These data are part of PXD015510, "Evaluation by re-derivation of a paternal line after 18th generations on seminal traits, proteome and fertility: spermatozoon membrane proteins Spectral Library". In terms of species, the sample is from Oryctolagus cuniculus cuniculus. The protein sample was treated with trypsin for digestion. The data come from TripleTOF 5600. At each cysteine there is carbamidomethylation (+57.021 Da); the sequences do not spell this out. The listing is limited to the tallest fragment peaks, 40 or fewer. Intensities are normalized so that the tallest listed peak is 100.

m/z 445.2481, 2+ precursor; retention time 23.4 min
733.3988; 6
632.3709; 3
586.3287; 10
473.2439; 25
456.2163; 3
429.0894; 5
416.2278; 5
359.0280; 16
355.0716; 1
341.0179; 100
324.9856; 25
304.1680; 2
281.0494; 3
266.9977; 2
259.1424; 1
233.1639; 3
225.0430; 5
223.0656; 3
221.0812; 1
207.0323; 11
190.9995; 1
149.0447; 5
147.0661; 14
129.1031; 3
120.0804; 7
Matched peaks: 416.23 -> y(4), 473.24 -> y(5) +G, 586.33 -> y(6) +L, 733.40 -> y(7) +F, 304.17 -> b(3) +GVF, 456.22 -> y(5)-NH3, 129.10 -> a(2), 120.08 -> imm. F
Putative peptide: GVFLGPSGR [near certain]
Mods: none
Molecular formula: C40H64N12O11
Calculated monoisotopic mass: 888.4818 Da
Error: -0.1 ppm
Matched intensity: 23%
From protein: Zonadhesin (ZAN, P57999)
Protein positions: 703-711
Observed mass: 888.482 Da